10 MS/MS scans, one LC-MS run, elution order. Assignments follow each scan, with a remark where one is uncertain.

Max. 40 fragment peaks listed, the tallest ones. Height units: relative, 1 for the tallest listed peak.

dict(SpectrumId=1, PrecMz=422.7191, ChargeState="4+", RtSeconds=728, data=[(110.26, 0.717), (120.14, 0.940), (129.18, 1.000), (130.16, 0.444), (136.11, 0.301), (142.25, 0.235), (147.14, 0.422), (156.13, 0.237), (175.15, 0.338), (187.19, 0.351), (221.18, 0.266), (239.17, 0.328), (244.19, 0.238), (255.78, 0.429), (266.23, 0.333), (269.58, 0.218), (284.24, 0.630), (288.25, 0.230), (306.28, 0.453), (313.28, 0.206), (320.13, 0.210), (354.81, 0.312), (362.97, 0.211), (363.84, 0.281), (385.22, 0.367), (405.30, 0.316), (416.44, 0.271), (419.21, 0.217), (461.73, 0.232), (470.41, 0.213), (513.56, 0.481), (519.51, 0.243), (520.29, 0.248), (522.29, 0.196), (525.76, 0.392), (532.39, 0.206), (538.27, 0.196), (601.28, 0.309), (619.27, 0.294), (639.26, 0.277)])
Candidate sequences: {"LTFRPHSTESFTHK": "99%"}
Calculated monoisotopic mass: 1686.8478 Da; Precursor mass error: -0.3 ppm; Species: Drosophila melanogaster; Measured neutral mass: 1686.847 Da; Order taken from the database: T2-E9
Peak annotations: {"147.14": "y1", "284.24": "y2", "385.22": "y3", "532.39": "y4", "619.27": "y5", "525.76": "y13³⁺", "129.18": "y1-H2O", "266.23": "y2-H2O", "416.44": "y7-H2O²⁺", "461.73": "b8-H2O²⁺", "187.19": "a2", "110.26": "imm H", "120.14": "imm F"}

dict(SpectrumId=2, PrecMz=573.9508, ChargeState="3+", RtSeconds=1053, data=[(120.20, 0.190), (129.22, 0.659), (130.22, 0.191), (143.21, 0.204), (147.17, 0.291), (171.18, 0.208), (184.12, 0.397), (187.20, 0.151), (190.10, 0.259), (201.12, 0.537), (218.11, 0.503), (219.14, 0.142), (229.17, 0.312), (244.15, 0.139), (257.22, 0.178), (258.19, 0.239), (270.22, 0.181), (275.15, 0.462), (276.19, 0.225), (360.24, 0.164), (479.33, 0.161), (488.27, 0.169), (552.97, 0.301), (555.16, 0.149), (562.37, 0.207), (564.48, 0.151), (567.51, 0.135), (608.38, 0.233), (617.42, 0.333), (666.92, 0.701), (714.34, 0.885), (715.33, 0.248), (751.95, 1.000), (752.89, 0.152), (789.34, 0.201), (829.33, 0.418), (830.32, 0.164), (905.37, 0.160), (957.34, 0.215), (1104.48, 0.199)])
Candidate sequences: {"GC[Carbamidomethyl]GIVEFKDPENVQK": "99%"}
Calculated monoisotopic mass: 1718.8298 Da; Precursor mass error: +0.5 ppm; Species: Drosophila melanogaster; Measured neutral mass: 1718.831 Da; Order taken from the database: G3-I4, V5-E6, P10-E11, N12-Q14
Peak annotations: {"147.17": "y1", "488.27": "y4", "714.34": "y6", "829.33": "y7", "957.34": "y8", "479.33": "y8²⁺", "1104.48": "y9", "552.97": "y9²⁺", "666.92": "y11²⁺", "751.95": "y13²⁺", "555.16": "y14³⁺", "218.11": "b2", "258.19": "y2-NH3", "190.10": "a2", "360.24": "a4", "257.22": "y2-H2O or b3-H2O", "275.15": "y2 or b3", "617.42": "y5 or y10²⁺", "120.20": "imm F", "715.33": "y6 13C", "830.32": "y7 13C"}

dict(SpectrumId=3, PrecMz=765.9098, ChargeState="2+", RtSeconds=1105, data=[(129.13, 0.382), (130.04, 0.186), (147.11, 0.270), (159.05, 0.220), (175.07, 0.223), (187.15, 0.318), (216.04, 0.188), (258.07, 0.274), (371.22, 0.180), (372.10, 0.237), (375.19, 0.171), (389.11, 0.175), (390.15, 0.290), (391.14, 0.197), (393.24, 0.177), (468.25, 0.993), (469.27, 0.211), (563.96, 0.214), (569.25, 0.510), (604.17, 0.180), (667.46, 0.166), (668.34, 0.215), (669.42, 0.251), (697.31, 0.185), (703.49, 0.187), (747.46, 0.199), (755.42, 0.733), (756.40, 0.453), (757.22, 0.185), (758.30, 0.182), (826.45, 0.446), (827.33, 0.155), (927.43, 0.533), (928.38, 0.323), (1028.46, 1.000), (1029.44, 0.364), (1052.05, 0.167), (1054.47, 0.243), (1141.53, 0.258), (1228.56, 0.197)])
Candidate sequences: {"SSQSLTTASVTPPVR": "99%"}
Calculated monoisotopic mass: 1529.8049 Da; Precursor mass error: +0.1 ppm; Species: Drosophila melanogaster; Measured neutral mass: 1529.805 Da; Order taken from the database: S1-Q3, P13-R15
Peak annotations: {"371.22": "y3", "468.25": "y4", "569.25": "y5", "668.34": "y6", "755.42": "y7", "826.45": "y8", "927.43": "y9", "1028.46": "y10", "1141.53": "y11", "1228.56": "y12", "390.15": "b4", "604.17": "b6", "372.10": "b4-H2O", "147.11": "a2", "175.07": "y1 or b2", "469.27": "y4 13C", "756.40": "y7 13C", "827.33": "y8 13C", "928.38": "y9 13C", "1029.44": "y10 13C"}

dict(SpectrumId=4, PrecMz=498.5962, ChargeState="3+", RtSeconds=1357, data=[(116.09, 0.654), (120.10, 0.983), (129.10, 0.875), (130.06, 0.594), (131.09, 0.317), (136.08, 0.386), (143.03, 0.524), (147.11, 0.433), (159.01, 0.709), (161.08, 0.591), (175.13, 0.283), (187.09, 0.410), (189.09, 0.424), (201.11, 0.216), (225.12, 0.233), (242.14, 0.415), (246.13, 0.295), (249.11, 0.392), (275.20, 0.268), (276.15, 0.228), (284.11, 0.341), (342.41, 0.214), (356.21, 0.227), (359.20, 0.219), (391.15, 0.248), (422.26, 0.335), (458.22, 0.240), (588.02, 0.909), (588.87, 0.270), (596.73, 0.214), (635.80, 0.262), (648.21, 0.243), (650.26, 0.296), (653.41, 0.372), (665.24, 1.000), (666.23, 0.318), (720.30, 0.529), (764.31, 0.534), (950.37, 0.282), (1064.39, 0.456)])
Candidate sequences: {"STLQNWVNEFKK": "99%"}
Calculated monoisotopic mass: 1492.7674 Da; Precursor mass error: -0.4 ppm; Species: Drosophila melanogaster; Measured neutral mass: 1492.767 Da; Order taken from the database: S1-T2, N8-E9
Peak annotations: {"147.11": "y1", "275.20": "y2", "422.26": "y3", "665.24": "y5", "764.31": "y6", "950.37": "y7", "1064.39": "y8", "596.73": "y9²⁺", "653.41": "y10²⁺", "189.09": "b2", "129.10": "y1-H2O", "648.21": "y5-NH3", "284.11": "b3-H2O", "161.08": "a2", "120.10": "imm F", "159.01": "imm W", "666.23": "y5 13C"}

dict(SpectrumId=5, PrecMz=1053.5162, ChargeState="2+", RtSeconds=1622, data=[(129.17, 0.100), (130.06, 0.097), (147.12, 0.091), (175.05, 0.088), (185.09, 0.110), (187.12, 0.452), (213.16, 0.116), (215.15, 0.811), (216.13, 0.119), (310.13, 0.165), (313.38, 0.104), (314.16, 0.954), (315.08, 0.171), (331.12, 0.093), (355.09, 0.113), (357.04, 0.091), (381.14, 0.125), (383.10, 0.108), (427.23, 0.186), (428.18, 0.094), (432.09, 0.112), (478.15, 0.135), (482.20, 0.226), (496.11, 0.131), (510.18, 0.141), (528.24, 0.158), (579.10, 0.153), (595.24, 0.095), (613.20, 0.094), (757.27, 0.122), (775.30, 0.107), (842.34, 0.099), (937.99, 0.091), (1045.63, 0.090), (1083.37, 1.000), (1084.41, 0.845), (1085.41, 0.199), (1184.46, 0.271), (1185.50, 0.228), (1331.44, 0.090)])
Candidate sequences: {"TIVITC[Carbamidomethyl]SFTPGSC[Carbamidomethyl]SLTAYK": "99%"}
Calculated monoisotopic mass: 2105.0173 Da; Precursor mass error: +0.3 ppm; Species: Drosophila melanogaster; Measured neutral mass: 2105.018 Da; Order taken from the database: T1-I2, C6-S7, P10-S12, C13-S14
Peak annotations: {"147.12": "y1", "310.13": "y2", "381.14": "y3", "482.20": "y4", "595.24": "y5", "842.34": "y7", "1083.37": "y10", "1184.46": "y11", "1331.44": "y12", "215.15": "b2", "314.16": "b3", "427.23": "b4", "528.24": "b5", "775.30": "b7", "510.18": "b5-H2O", "757.27": "b7-H2O", "187.12": "a2", "1084.41": "y10 13C", "1185.50": "y11 13C"}

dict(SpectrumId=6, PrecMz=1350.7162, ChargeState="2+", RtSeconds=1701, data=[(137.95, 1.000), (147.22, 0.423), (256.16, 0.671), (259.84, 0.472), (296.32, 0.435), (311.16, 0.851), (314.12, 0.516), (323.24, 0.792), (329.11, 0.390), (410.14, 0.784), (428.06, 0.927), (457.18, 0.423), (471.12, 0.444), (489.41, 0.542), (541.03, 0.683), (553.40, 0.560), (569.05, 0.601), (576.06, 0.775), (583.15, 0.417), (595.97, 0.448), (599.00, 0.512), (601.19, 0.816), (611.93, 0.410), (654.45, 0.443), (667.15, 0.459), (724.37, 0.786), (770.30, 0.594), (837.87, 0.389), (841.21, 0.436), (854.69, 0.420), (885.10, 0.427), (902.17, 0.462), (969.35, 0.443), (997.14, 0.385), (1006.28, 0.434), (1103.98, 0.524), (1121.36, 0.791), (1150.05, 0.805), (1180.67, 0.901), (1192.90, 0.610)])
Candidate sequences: {"LSQVLMQPTAAVGTSGVSALNVSPTSGK": "90%"}
Calculated monoisotopic mass: 2699.4164 Da; Precursor mass error: +0.5 ppm; Species: Drosophila melanogaster; Measured neutral mass: 2699.418 Da; Order taken from the database: L1-Q3, M6-A19, L20-V22, S23-K28
Peak annotations: {"576.06": "y6", "902.17": "y9", "329.11": "b3", "428.06": "b4", "541.03": "b5"}

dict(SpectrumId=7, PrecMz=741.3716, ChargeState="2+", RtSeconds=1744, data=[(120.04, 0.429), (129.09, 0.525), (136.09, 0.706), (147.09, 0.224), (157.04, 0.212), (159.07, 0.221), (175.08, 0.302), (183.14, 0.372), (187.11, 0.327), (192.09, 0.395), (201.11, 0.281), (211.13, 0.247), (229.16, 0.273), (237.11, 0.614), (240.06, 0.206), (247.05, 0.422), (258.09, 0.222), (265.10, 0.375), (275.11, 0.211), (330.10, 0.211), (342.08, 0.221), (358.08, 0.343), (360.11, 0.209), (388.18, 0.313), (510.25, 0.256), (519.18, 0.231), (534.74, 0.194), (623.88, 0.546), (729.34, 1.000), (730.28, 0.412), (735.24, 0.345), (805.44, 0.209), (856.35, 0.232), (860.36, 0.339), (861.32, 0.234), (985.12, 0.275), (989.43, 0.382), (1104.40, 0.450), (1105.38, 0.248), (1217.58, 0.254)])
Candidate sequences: {"YTLDEMPLMLQK": "99%"}
Calculated monoisotopic mass: 1480.7306 Da; Precursor mass error: -1.3 ppm; Species: Drosophila melanogaster; Measured neutral mass: 1480.729 Da; Order taken from the database: Y1-T2, P7-L8
Peak annotations: {"147.09": "y1", "275.11": "y2", "388.18": "y3", "519.18": "y4", "729.34": "y6", "860.36": "y7", "989.43": "y8", "1104.40": "y9", "1217.58": "y10", "265.10": "b2", "129.09": "y1-H2O", "258.09": "y2-NH3", "247.05": "b2-H2O", "360.11": "b3-H2O", "735.24": "b6-H2O", "237.11": "a2", "730.28": "y6 13C", "861.32": "y7 13C", "1105.38": "y9 13C"}

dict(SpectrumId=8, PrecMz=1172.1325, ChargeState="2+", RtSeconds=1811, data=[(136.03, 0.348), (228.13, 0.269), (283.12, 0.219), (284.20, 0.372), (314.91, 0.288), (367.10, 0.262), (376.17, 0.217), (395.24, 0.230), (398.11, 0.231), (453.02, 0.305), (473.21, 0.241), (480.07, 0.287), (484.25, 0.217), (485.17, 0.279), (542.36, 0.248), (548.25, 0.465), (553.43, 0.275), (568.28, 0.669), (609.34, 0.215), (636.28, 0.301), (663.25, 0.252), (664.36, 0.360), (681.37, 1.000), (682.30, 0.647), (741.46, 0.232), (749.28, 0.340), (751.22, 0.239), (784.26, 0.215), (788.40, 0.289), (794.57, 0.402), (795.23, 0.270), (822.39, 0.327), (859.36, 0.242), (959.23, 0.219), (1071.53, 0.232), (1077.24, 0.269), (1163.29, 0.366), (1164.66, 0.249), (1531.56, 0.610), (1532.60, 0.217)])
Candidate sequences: {"LIGLSNTIPSAISSGPGTEPIYR": "60%", "another sequence or form": "40%"}
Measured neutral mass: 2342.250 Da
Peak annotations: {"548.25": "y4", "1531.56": "y15", "284.20": "b3", "484.25": "b5", "681.37": "b7-H2O", "795.23": "b8-NH3", "784.26": "a8", "136.03": "imm Y", "1532.60": "y15 13C"}

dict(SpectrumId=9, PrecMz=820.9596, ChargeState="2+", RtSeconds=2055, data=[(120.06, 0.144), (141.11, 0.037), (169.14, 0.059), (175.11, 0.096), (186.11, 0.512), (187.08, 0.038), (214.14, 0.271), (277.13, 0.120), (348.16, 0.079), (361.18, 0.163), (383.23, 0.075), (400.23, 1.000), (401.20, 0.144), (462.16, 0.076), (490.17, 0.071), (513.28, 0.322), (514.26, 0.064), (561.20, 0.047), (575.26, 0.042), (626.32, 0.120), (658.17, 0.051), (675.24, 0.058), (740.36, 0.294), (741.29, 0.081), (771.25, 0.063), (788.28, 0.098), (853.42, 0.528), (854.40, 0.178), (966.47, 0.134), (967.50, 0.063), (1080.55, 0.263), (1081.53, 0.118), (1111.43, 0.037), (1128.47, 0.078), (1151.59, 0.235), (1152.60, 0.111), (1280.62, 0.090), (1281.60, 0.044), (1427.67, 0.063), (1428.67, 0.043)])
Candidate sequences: {"NVFEANILNLLPQR": "99%"}
Calculated monoisotopic mass: 1639.9046 Da; Precursor mass error: +0.0 ppm; Species: Drosophila melanogaster; Measured neutral mass: 1639.905 Da; Order taken from the database: N1-V2, P12-Q13
Peak annotations: {"175.11": "y1", "400.23": "y3", "513.28": "y4", "626.32": "y5", "740.36": "y6", "853.42": "y7", "966.47": "y8", "1080.55": "y9", "1151.59": "y10", "1280.62": "y11", "1427.67": "y12", "214.14": "b2", "361.18": "b3", "490.17": "b4", "561.20": "b5", "675.24": "b6", "788.28": "b7", "1128.47": "b10", "383.23": "y3-NH3", "658.17": "b6-NH3", "771.25": "b7-NH3", "1111.43": "b10-NH3", "186.11": "a2", "462.16": "a4", "120.06": "imm F", "401.20": "y3 13C", "514.26": "y4 13C", "741.29": "y6 13C", "854.40": "y7 13C", "967.50": "y8 13C", "1081.53": "y9 13C", "1152.60": "y10 13C", "1281.60": "y11 13C", "1428.67": "y12 13C"}

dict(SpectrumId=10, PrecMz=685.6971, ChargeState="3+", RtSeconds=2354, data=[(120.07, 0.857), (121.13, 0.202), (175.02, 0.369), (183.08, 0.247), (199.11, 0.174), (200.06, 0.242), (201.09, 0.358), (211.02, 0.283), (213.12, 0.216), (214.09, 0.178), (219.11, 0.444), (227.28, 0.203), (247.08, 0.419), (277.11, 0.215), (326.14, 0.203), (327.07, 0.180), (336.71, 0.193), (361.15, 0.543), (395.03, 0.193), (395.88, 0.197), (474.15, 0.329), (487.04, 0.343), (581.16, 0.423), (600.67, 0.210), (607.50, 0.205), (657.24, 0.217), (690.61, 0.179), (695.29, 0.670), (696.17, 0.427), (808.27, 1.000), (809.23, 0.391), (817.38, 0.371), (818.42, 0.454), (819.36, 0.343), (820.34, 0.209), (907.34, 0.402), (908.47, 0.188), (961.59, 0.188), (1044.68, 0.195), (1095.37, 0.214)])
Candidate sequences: {"FVNLPIFESTVLNC[Carbamidomethyl]FVR": "99%"}
Calculated monoisotopic mass: 2054.0659 Da; Precursor mass error: +1.7 ppm; Measured neutral mass: 2054.069 Da; Order taken from the database: F1-V2, P5-E8, S9-T10, F15-V16
Peak annotations: {"175.02": "y1", "211.02": "y3²⁺", "581.16": "y4", "695.29": "y5", "808.27": "y6", "907.34": "y7", "1095.37": "y9", "247.08": "b2", "361.15": "b3", "474.15": "b4", "219.11": "a2", "120.07": "imm F", "809.23": "y6 13C", "908.47": "y7 13C"}

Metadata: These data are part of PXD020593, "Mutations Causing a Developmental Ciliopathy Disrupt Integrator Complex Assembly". Organisms in this study: Drosophila melanogaster and Homo sapiens. Digestion was done with trypsin. These spectra were measured on Orbitrap Fusion. MS2 resolution: low (0.5 m/z tolerance).